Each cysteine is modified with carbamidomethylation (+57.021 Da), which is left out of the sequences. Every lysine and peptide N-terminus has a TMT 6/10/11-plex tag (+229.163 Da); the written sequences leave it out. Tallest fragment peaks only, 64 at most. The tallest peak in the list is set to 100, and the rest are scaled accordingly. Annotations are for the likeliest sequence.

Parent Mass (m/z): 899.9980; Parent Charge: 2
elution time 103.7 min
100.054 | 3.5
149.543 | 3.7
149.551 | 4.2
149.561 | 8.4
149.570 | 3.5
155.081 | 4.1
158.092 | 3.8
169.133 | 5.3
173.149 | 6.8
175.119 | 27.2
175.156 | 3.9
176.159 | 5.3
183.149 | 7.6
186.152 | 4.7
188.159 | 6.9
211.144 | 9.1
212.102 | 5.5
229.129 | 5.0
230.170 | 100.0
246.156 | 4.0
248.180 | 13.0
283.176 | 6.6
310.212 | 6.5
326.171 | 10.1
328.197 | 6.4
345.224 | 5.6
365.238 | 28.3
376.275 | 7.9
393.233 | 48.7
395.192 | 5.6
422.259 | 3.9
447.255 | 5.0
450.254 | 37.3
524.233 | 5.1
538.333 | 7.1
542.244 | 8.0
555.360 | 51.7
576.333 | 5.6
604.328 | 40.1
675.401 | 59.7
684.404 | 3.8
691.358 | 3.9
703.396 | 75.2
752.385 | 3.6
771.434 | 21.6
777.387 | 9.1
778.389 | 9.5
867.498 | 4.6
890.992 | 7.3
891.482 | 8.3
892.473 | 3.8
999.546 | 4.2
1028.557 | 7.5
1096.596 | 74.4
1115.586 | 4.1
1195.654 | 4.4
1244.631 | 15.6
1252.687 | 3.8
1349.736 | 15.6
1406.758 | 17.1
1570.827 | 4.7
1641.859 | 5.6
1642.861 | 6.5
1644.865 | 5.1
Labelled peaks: 175.119 -> y1; 246.156 -> y2; 345.224 -> y3; 555.360 -> y5; 684.404 -> y6; 771.434 -> y7; 999.546 -> y9; 1096.596 -> y10; 1195.654 -> y11; 1252.687 -> y12; 1349.736 -> y13; 1406.758 -> y14; 393.233 -> b1; 450.254 -> b2; 604.328 -> b4; 703.396 -> b5; 1028.557 -> b8; 1115.586 -> b9; 1244.631 -> b10; 158.092 -> y1-NH3; 229.129 -> y2-NH3; 328.197 -> y3-NH3; 538.333 -> y5-NH3; 365.238 -> a1; 422.259 -> a2; 576.333 -> a4; 675.401 -> a5; 890.992 -> prec-H2O^2+; 891.482 -> prec-NH3^2+; 155.081 -> internal GP; 183.149 -> internal PI-CO; 211.144 -> internal PI; 212.102 -> internal GPG; 310.212 -> internal PIV; 326.171 -> internal PVE; 542.244 -> internal PVESE; 230.170 -> tag ion
Peptide call: YGPGVPVESEPIVAR
Reliability: near certain, 99%
PTMs: only the fixed ones | Precursor mass error: -0.7 ppm | Backbone bonds with an ion: 12 of 14 | Neutral mass: 1797.981 Da | Order not fixed by the main ion series: V7-E8, P11-I12

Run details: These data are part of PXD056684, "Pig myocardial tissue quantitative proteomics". The sample under study is from Sus scrofa domesticus. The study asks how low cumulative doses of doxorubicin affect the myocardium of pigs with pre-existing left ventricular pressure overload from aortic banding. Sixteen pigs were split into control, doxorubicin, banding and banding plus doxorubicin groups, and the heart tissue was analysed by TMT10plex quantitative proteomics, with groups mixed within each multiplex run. Conditions of this sample: strain: Large White; material: myocardial tissue. Proteins were cut into peptides with trypsin. Acquisition: HCD on Orbitrap Fusion.